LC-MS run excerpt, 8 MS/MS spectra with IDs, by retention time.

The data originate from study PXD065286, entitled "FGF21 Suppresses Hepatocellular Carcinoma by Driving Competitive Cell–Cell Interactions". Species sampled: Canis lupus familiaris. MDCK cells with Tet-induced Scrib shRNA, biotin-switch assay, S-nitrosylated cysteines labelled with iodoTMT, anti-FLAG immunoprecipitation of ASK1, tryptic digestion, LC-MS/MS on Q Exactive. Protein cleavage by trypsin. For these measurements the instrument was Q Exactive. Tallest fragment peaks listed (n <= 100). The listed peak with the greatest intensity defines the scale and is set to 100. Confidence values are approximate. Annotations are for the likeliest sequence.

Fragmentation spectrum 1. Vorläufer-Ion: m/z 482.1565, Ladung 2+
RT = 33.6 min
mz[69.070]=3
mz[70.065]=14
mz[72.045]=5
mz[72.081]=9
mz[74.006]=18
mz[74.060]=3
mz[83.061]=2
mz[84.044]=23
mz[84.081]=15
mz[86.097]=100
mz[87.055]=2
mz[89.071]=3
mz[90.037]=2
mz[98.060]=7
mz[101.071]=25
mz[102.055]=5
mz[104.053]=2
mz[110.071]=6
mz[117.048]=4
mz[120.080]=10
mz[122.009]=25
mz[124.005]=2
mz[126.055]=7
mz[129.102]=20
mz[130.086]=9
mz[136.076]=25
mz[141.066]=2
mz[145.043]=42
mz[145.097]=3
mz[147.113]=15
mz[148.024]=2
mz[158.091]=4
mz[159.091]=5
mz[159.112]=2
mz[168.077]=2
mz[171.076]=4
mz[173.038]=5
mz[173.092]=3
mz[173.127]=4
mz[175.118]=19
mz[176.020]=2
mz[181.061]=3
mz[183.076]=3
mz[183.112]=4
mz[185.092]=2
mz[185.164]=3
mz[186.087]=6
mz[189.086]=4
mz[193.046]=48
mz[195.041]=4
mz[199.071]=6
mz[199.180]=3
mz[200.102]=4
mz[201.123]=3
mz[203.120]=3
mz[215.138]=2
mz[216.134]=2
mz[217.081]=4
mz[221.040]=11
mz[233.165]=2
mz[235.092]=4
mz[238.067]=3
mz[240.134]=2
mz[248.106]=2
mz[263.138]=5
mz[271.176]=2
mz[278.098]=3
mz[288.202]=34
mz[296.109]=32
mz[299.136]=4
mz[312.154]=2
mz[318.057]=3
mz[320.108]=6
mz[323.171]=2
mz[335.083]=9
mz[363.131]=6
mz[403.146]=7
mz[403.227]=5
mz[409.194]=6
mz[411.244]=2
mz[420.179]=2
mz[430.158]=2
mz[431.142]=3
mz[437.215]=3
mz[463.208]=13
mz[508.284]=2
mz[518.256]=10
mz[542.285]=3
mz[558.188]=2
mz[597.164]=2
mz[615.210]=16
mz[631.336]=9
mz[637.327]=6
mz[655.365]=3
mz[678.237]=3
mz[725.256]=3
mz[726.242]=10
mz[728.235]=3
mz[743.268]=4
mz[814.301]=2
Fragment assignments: 84.04 = immonium Q-NH3 | 84.08 = immonium K-NH3 | 86.10 = immonium L/I | 101.07 = immonium Q | 122.01 = a1 | 129.10 = y1-H2O | 130.09 = y1-NH3 | 147.11 = y1 | 193.05 = a2 | 221.04 = b2 | 278.10 = y2-H2O | 296.11 = y2 | 320.11 = int. GC[+45.9877]I | 335.08 = int. QGC[+45.9877] | 409.19 = y3 | 558.19 = y4 | 615.21 = y5 | 726.24 = y6-NH3 | 743.27 = y6 | 814.30 = y7
Potential peptides:
#1 C[+45.9877]AQGC[+45.9877]IC[+45.9877]K (confidence 90%)

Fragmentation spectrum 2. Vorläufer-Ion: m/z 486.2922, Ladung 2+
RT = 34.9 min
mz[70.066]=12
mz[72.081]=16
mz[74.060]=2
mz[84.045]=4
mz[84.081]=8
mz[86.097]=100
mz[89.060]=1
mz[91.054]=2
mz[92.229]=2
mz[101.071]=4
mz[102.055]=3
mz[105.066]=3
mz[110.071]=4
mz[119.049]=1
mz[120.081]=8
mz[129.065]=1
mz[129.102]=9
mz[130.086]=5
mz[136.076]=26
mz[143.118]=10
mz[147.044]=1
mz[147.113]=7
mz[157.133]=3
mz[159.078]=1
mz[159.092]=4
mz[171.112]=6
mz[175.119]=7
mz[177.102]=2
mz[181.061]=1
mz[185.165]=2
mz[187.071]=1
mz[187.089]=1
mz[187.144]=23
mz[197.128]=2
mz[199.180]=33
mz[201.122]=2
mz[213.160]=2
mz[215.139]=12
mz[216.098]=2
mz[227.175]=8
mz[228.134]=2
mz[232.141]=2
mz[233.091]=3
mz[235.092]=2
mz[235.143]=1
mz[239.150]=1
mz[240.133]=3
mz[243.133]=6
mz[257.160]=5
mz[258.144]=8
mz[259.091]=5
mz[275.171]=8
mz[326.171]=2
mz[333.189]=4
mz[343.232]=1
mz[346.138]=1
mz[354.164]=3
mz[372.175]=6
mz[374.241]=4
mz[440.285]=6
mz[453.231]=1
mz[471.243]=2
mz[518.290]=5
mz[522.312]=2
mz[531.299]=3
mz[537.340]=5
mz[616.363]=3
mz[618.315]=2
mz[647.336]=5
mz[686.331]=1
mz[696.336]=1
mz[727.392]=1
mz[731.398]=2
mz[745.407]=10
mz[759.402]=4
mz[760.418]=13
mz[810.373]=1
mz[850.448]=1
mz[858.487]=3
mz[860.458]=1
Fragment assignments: 72.08 = immonium V | 84.05 = immonium E-H2O | 84.08 = immonium K-NH3 | 86.10 = immonium L/I | 101.07 = immonium Q | 102.06 = immonium E | 129.10 = y1-H2O | 130.09 = y1-NH3 | 147.11 = y1 | 185.17 = int. LV-CO | 199.18 = a2 | 213.16 = int. LV | 215.14 = int. LE-CO | 227.18 = b2 | 228.13 = int. VQ | 243.13 = int. LE | 257.16 = y2-H2O | 258.14 = y2-NH3 | 259.09 = int. EE | 275.17 = y2 | 354.16 = int. LEE-H2O | 372.18 = int. LEE | 374.24 = y3 | 471.24 = int. EELV | 616.36 = y5 | 727.39 = y6-H2O | 745.41 = y6 | 858.49 = y7
Potential peptides:
#1 LLEELVQK (confidence 99%)
Mods: none
Formula: C44H78N10O14
Theoretical neutral mass: 970.5699 Da
Bond coverage: 6 of 7
Organism: Canis lupus

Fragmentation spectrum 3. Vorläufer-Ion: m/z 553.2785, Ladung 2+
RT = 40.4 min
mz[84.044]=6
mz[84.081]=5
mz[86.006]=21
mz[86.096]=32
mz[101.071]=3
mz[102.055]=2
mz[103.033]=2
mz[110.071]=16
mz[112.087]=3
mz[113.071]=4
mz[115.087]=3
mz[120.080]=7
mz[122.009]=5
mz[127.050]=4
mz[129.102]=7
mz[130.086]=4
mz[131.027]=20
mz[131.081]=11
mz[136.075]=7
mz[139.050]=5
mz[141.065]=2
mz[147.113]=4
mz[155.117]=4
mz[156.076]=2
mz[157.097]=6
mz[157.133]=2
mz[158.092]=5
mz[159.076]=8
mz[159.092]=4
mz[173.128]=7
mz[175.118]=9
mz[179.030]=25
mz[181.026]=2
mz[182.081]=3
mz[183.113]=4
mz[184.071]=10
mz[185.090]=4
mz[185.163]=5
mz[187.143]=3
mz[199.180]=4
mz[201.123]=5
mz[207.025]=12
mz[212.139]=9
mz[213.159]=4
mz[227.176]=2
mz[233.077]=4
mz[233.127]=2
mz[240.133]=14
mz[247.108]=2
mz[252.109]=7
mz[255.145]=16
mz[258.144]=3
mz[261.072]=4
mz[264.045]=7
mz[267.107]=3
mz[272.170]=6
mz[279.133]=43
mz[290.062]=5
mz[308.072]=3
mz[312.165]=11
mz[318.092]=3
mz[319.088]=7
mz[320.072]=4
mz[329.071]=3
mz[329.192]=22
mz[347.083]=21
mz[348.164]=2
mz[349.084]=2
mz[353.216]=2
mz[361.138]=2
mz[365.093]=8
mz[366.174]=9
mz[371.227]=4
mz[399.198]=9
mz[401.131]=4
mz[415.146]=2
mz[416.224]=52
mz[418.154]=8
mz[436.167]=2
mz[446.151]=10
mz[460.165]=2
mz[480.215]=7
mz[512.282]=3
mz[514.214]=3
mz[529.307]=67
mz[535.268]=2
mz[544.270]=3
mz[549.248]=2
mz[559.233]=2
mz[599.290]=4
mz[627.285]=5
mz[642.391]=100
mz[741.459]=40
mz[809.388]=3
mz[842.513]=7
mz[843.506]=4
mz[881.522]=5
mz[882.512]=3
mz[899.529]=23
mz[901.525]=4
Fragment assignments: 86.10 = immonium L/I | 112.09 = immonium R-NH3 | 131.08 = int. GT-CO | 141.07 = int. GT-H2O | 158.09 = y1-NH3 | 159.08 = int. GT | 173.13 = int. TV-CO | 175.12 = y1 | 179.03 = a2 | 183.11 = int. TV-H2O | 185.16 = int. VL-CO | 199.18 = int. LL-CO | 201.12 = int. TV | 207.03 = b2 | 213.16 = int. VL | 227.18 = int. LL | 240.13 = int. GTV-H2O | 255.15 = y2-NH3 | 258.14 = int. GTV | 264.05 = b3 | 272.17 = y2 | 290.06 = int. C[+45.9877]GT-H2O | 308.07 = int. C[+45.9877]GT | 312.17 = y3-NH3 | 329.19 = y3 | 347.08 = b4-H2O | 365.09 = b4 | 371.23 = int. GTVL | 399.20 = y4-NH3 | 416.22 = y4 | 446.15 = b5-H2O | 512.28 = y5-NH3 | 529.31 = y5 | 544.27 = precursor-H2O++ | 559.23 = b6-H2O | 642.39 = y6 | 741.46 = y7 | 842.51 = y8 | 881.52 = y9-H2O | 899.53 = y9
Potential peptides:
#1 GC[+45.9877]GTVLLSGPR (confidence 90%)

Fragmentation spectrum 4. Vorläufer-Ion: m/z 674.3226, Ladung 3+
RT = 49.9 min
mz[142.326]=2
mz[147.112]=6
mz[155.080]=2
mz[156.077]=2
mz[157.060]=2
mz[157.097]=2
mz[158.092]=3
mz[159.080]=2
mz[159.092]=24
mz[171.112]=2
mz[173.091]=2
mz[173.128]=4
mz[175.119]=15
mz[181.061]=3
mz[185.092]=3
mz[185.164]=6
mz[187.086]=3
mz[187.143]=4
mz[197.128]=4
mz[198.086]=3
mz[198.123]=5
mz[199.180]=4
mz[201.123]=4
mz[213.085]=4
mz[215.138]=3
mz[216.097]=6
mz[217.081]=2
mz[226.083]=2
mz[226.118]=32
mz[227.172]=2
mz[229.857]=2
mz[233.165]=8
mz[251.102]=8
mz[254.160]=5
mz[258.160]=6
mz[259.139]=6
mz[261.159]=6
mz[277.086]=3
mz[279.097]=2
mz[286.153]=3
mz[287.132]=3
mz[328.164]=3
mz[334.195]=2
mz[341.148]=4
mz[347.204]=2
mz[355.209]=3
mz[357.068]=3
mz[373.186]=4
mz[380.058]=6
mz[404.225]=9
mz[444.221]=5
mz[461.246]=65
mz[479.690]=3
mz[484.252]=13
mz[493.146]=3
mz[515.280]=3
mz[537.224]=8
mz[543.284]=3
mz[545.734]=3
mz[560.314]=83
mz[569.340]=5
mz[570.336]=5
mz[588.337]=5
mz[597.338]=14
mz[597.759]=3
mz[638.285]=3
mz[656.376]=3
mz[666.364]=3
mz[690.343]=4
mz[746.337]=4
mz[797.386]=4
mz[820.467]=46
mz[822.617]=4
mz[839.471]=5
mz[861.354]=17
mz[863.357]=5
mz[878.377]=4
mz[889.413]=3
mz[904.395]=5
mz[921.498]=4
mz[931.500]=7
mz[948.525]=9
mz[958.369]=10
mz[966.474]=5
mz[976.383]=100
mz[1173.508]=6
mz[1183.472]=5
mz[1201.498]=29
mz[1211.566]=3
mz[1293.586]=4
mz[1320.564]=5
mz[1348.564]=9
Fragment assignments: 155.08 = int. AT-H2O | 157.10 = int. VG | 158.09 = y1-NH3 | 173.09 = int. AT | 175.12 = y1 | 185.09 = int. DP-CO | 198.12 = int. PQ-CO | 213.09 = int. DP | 226.12 = int. PQ | 233.17 = int. FI-CO | 254.16 = b2 | 259.14 = y2-NH3 | 261.16 = int. FI | 287.13 = int. GGAT | 341.15 = int. DPQ | 347.20 = y3 | 355.21 = b3 | 373.19 = int. PQF | 380.06 = int. C[+45.9877]DD | 404.23 = y4 | 444.22 = y5-NH3 | 461.25 = y5 | 479.69 = b8-H2O++ | 484.25 = b4 | 493.15 = int. IC[+45.9877]DD | 537.22 = b9++ | 543.28 = y6-NH3 | 560.31 = y6 | 569.34 = a5 | 597.34 = b5 | 656.38 = y7-NH3 | 746.34 = b6 | 820.47 = y8 | 861.35 = b7 | 931.50 = y9-NH3 | 948.53 = y9 | 958.37 = b8-H2O | 976.38 = b8 | 1173.51 = a10 | 1201.50 = b10 | 1320.56 = a11 | 1348.56 = b11
Potential peptides:
#1 RPTEIC[+45.9877]DDPQFIVGGATR (confidence 90%)
Organism: Canis lupus

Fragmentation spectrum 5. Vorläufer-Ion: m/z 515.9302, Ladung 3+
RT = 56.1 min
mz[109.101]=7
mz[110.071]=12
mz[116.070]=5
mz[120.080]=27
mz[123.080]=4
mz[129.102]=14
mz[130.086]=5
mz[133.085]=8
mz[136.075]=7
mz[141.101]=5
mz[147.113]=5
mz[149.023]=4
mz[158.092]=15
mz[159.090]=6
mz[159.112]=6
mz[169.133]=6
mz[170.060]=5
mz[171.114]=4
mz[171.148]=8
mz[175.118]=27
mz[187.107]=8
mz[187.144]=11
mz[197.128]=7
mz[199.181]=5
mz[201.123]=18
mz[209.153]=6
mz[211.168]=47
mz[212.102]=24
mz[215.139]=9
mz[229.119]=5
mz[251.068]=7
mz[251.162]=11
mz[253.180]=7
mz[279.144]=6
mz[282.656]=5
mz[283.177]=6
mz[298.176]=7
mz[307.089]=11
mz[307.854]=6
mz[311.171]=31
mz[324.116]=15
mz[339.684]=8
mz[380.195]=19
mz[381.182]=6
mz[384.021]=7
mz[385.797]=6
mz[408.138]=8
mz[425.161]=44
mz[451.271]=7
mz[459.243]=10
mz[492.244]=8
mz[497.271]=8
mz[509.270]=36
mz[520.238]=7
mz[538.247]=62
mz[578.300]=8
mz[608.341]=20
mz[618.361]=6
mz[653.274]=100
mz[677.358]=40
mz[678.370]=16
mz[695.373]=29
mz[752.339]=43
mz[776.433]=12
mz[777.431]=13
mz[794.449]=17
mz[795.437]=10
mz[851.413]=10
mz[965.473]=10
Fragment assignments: 158.09 = y1-NH3 | 159.11 = int. VS-CO | 169.13 = a2 | 175.12 = y1 | 187.11 = int. VS | 187.14 = int. LT-CO | 197.13 = b2 | 201.12 = int. DL-CO | 212.10 = int. PN | 215.14 = int. LT | 229.12 = int. DL | 298.18 = b3 | 307.09 = y2-NH3 | 311.17 = int. PNV | 324.12 = y2 | 408.14 = y3-NH3 | 425.16 = y3 | 492.24 = b5-NH3 | 497.27 = int. PNVSV | 509.27 = b5 | 520.24 = y4-H2O | 538.25 = y4 | 608.34 = b6 | 653.27 = y5 | 677.36 = b7-H2O | 695.37 = b7 | 752.34 = y6 | 776.43 = b8-H2O | 794.45 = b8 | 851.41 = y7
Potential peptides:
#1 VPTPNVSVVDLTC[+45.9877]R (confidence 90%)

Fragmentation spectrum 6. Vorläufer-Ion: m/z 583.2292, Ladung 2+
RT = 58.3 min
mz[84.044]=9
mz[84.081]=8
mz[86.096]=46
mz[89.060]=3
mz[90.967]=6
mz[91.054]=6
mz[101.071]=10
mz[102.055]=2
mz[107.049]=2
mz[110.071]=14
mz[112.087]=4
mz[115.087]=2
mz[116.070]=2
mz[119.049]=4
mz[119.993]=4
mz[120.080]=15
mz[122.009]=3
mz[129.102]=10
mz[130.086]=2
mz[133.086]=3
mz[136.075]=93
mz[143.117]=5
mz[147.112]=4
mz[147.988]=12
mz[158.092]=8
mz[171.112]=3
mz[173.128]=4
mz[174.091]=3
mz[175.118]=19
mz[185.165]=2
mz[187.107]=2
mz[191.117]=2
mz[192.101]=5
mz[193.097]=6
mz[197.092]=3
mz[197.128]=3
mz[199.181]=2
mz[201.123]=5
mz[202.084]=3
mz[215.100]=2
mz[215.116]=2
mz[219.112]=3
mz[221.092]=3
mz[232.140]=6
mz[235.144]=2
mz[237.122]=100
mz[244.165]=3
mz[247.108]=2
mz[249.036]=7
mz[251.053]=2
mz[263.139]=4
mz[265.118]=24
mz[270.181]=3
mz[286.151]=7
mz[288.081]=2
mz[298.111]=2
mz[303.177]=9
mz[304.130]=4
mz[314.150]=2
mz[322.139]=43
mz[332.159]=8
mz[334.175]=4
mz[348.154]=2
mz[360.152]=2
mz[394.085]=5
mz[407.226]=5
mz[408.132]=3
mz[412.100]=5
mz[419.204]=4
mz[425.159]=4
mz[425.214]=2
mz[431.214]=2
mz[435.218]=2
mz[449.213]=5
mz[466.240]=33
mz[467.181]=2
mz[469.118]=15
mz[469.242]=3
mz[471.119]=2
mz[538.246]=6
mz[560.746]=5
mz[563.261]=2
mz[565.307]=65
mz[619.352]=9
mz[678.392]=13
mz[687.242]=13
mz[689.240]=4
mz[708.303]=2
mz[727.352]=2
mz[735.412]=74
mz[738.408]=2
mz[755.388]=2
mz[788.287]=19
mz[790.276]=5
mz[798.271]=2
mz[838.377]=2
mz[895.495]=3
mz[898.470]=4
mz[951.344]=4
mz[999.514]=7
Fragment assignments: 86.10 = immonium L/I | 112.09 = immonium R-NH3 | 136.08 = immonium Y | 158.09 = y1-NH3 | 175.12 = y1 | 187.11 = a2 | 197.09 = b2-H2O | 215.10 = b2 | 360.15 = b3-H2O | 408.13 = y3-NH3 | 425.16 = y3 | 467.18 = y7-H2O++ | 538.25 = y4 | 687.24 = y5 | 788.29 = y6 | 951.34 = y7
Potential peptides:
#1 [+42.0106]-ATYTC[+45.9877]ITC[+45.9877]R (confidence 90%)
Organism: Canis lupus

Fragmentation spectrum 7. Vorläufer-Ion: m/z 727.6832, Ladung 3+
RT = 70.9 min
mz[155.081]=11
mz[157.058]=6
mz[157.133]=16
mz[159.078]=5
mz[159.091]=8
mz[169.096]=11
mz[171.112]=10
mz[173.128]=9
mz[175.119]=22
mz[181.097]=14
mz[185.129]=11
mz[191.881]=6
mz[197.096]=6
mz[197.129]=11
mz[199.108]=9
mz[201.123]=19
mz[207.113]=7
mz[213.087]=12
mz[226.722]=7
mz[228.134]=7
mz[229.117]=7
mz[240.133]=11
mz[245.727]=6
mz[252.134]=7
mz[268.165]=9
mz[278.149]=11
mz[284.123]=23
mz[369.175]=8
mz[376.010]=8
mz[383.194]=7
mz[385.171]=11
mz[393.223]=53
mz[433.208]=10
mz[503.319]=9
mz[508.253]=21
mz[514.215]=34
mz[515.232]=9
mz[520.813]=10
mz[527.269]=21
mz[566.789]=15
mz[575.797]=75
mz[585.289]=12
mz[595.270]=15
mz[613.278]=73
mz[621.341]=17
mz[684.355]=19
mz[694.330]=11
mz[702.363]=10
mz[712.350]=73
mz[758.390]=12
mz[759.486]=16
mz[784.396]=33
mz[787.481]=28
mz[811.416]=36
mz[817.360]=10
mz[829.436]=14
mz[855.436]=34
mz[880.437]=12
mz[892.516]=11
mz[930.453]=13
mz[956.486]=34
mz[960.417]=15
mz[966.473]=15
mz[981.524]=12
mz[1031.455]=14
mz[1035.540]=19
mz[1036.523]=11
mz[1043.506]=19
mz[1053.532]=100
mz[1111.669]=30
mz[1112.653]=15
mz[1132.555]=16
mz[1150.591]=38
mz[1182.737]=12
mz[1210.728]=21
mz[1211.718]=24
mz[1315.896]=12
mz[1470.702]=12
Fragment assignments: 169.10 = int. PA | 171.11 = int. PT-CO | 175.12 = y1 | 181.10 = int. PT-H2O | 197.13 = b2 | 199.11 = int. PT | 201.12 = int. EV-CO | 229.12 = int. EV | 268.17 = b3 | 284.12 = int. PAD | 383.19 = b4 | 385.17 = int. PADT | 393.22 = y3 | 433.21 = int. PTAY | 508.25 = y4 | 514.22 = int. PADTE | 527.27 = y9++ | 566.79 = y10-H2O++ | 575.80 = y10++ | 585.29 = a6 | 595.27 = b6-H2O | 613.28 = b6 | 621.34 = y5 | 684.36 = a7 | 694.33 = b7-H2O | 712.35 = b7 | 784.40 = y6 | 811.42 = b8 | 855.44 = y7 | 956.49 = y8 | 960.42 = b9 | 1031.46 = b10 | 1035.54 = y9-H2O | 1036.52 = y9-NH3 | 1053.53 = y9 | 1150.59 = y10
Potential peptides:
#1 VPADTEVVC[+45.9877]APPTAYIDFAR (confidence 90%)
Organism: Canis lupus

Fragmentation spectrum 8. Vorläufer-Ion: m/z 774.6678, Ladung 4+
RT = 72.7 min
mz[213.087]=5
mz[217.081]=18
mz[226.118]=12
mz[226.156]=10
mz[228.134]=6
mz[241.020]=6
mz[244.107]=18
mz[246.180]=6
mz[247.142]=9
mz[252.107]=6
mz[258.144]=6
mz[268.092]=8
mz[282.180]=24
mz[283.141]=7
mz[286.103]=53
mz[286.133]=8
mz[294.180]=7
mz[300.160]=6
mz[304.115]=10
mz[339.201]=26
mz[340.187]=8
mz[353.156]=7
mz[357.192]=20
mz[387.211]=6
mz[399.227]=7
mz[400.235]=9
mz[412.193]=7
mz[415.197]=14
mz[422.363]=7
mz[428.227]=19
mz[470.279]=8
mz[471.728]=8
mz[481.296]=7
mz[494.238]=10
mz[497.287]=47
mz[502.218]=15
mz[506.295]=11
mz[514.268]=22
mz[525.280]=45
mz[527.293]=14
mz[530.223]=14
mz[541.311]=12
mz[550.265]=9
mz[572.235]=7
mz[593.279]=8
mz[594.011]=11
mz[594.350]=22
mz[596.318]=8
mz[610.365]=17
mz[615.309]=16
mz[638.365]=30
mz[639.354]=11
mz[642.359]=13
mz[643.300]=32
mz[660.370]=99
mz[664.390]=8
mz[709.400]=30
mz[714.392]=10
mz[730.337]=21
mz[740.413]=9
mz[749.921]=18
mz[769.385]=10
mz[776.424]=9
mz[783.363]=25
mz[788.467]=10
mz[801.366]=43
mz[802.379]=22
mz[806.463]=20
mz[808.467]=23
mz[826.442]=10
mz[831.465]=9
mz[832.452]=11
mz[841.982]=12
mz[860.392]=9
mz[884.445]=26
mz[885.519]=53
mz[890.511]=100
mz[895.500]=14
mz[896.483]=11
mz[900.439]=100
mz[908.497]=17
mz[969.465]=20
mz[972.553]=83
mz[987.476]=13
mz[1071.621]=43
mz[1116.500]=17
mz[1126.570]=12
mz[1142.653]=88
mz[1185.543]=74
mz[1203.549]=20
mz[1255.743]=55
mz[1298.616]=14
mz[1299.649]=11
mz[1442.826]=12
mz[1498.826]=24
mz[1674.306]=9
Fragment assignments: 217.08 = int. SE | 226.16 = int. PK | 244.11 = int. GW | 246.18 = y2 | 252.11 = int. NH | 258.14 = int. SAV | 282.18 = int. IPA | 286.10 = int. SES-H2O | 304.12 = int. SES | 339.20 = int. PALG | 357.19 = int. LGW | 415.20 = int. PGPY | 428.23 = int. ALGW | 470.28 = int. LGWI | 494.24 = b9++ | 506.30 = y4 | 514.27 = int. PGPYV | 525.28 = int. PALGW | 530.22 = b4 | 593.28 = b11-H2O++ | 594.01 = y17+++ | 594.35 = y17+++ M+1 | 615.31 = a5 | 638.37 = int. PALGWI | 643.30 = b5 | 660.37 = y6 | 730.34 = b6 | 749.92 = y14++ | 783.36 = b7-H2O | 788.47 = y7 | 801.37 = b7 | 806.46 = y15++ | 841.98 = y16++ | 885.52 = y8 | 890.51 = y17++ | 896.48 = b26+++ | 900.44 = b8 | 969.47 = b9-H2O | 972.55 = y9 | 987.48 = b9 | 1071.62 = y10 | 1116.50 = b10 | 1142.65 = y11 | 1185.54 = b11-H2O | 1203.55 = b11 | 1255.74 = y12 | 1298.62 = b12-H2O | 1498.83 = y14
Potential peptides:
#1 MFNHLSAVSESIPALGWIAVSPKPGPYVK (confidence 99%)
Mods: none
Formula: C145H223N35O38S
Theoretical neutral mass: 3094.6314 Da
Bond coverage: 22 of 28